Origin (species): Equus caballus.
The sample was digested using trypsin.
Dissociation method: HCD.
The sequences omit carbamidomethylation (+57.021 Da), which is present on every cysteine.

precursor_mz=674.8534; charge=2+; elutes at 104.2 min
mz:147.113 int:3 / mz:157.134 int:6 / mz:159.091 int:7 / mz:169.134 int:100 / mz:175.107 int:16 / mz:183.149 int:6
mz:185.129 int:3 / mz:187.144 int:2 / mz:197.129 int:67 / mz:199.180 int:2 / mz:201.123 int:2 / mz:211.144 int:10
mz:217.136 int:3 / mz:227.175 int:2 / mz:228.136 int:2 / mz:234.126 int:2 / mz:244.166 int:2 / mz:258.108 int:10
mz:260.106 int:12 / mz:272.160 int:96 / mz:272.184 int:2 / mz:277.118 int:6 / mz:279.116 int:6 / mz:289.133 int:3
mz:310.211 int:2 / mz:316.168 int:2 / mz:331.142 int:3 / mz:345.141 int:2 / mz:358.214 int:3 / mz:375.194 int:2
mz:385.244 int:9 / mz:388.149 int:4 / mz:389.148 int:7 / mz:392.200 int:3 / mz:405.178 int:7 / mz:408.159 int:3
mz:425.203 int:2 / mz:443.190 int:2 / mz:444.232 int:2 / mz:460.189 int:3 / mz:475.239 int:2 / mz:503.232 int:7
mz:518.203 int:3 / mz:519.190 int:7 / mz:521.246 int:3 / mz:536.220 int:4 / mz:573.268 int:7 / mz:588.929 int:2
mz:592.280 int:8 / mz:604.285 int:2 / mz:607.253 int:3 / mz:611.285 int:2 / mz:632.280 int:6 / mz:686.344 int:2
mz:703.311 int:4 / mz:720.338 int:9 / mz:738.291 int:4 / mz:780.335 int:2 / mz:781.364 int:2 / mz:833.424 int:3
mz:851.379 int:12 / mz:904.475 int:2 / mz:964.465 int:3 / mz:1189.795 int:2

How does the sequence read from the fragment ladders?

The precursor at m/z 674.8534, charge 2+, has a neutral mass of 1347.692 Da.

y series, reading in from the C-terminus, initial value water plus a proton (19.018):
y(n) 175.107: +156.089 = maybe R, or G + V; order not shown
y(n) 272.160: +97.053 = P
y(n) 385.244: +113.084 = L/I
Mass difference, last y ion to MH+: 963.46 = a stretch of undetermined residues

Reading the b ions from the N-terminus, with a proton (1.007) as the start:
b2 185.129: +184.122 = maybe A + L/I; order not shown
b3 316.168: +131.039 = M
b4 444.232: +128.064 = Q
b5 573.268: +129.036 = E
b6 720.338: +147.070 = F
b7 851.379: +131.041 = M
b8 964.465: +113.086 = L/I

That gives <184.122>MQEFMLLP<156.089>; these steps do not settle the rest. I and L are not distinguished.

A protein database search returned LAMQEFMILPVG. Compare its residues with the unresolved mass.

- LA: calculated 184.121, observed 184.122
- VG: calculated 156.090, observed 156.089
Whole peptide: calculated 1347.693 Da, measured 1347.692.

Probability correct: 99%
Interpreted peaks:
  157.134 a2
  175.107 y2
  185.129 b2
  272.160 y3
  310.211 int. LPV
  316.168 b3
  331.142 int. AMQ
  358.214 int. MIL
  385.244 y4
  389.148 int. MQE
  392.200 int. FMI
  405.178 int. QEF
  408.159 int. EFM
  444.232 b4
  460.189 int. AMQE
  521.246 int. EFMI
  536.220 int. MQEF
  573.268 b5
  703.311 b6-NH3
  720.338 b6
  851.379 b7
  964.465 b8